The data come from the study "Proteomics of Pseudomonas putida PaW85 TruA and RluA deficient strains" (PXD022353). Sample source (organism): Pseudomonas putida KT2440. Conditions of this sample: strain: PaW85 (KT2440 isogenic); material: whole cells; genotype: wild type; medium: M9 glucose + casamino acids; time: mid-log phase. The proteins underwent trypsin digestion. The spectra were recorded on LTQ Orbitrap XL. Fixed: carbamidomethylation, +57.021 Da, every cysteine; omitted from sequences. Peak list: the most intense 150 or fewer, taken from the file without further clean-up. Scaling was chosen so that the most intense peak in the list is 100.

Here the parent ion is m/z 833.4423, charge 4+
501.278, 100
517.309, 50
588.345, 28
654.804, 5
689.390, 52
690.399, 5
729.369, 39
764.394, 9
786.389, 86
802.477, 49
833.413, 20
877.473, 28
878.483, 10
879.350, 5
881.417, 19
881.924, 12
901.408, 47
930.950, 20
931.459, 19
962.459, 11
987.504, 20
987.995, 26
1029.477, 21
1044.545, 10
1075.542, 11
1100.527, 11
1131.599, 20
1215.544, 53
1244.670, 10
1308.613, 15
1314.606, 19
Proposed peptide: EAKDHGEGGSLVGAPLAGDVLIIDDVITAGTAIR (prob. 0.90)
PTMs: none
Calculated monoisotopic mass: 3329.7467 Da
Explained intensity: 49%
Cleavages seen: 10 of 33
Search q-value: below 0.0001
Neutral mass: 3329.740 Da
Assigned peaks:
* 517.309 = y5
* 588.345 = y6
* 689.390 = y7
* 802.477 = y8
* 1131.599 = y11
* 1244.670 = y12
* 1308.613 = b14
* 654.804 = b14(2+)
* 881.417 = b19(2+)
* 930.950 = b20(2+)
* 987.504 = b21(2+)
* 786.389 = b17-H2O(2+)
* 690.399 = y7 13C
* 881.924 = b19(2+) 13C
* 931.459 = b20(2+) 13C